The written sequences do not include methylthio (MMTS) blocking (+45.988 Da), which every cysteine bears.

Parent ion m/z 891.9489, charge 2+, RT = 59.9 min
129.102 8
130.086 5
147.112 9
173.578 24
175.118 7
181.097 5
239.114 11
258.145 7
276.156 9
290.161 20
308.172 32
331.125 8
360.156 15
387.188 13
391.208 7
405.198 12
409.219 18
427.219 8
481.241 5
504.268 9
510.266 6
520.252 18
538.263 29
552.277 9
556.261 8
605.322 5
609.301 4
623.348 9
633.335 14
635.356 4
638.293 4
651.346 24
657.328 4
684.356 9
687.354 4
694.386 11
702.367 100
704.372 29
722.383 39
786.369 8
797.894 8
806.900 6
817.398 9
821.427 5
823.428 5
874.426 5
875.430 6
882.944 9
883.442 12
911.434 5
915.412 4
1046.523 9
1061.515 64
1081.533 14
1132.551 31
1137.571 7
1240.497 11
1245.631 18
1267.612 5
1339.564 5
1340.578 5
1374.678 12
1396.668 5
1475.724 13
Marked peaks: 129.102 = y1-H2O, 130.086 = y1-NH3, 147.112 = y1, 239.114 = int HT, 258.145 = y2-H2O, 276.156 = y2, 290.161 = b3-H2O, 308.172 = b3, 360.156 = int PFD, 387.188 = y3-H2O, 391.208 = b4-H2O, 405.198 = y3, 409.219 = b4, 427.219 = int PTVE, 481.241 = int LHTE, 504.268 = y4, 510.266 = a5, 520.252 = b5-H2O, 538.263 = b5, 556.261 = int PTVEE, 623.348 = a6, 633.335 = b6-H2O, 651.346 = b6, 657.328 = int PFDPTV, 684.356 = y6-H2O, 694.386 = a7, 702.367 = y6, 704.372 = b7-H2O, 722.383 = b7, 797.894 = y14-H2O++, 806.900 = y14++, 817.398 = y7, 882.944 = precursor-H2O++, 883.442 = precursor-NH3++, 1061.515 = y9, 1081.533 = b10, 1132.551 = y10, 1245.631 = y11, 1374.678 = y12, 1475.724 = y13
Leading candidate: GLHTELAPFDPTVEEK
Confidence in the match: near certain
Also possible: none
Chemical formula: C80H123N19O27
Calculated monoisotopic mass: 1781.8836 Da
Mass error: -0.2 ppm
Observed mass: 1781.883 Da
Peptide ends: one end was not made by the enzyme
Order not shown by the fragments: G1-L2, P8-F9, P11-T12

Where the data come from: The sample was prepared from Mus musculus. The study compares the lacrimal gland proteome of a mouse model of Sjögren's disease and aqueous-deficient dry eye with wild-type control mice. Lacrimal glands from 38-week-old male NOD-derived NOR/LtJ mice and age- and sex-matched BALB/c controls were analysed by label-free quantitative proteomics. Recorded for this sample: material: lacrimal gland; strain: BALB/c; health: healthy control; time: 38 weeks of age; extract: urea lysate, S-Trap tryptic digest. The protease used was trypsin. Which instrument and fragmentation? Orbitrap Fusion ETD and HCD.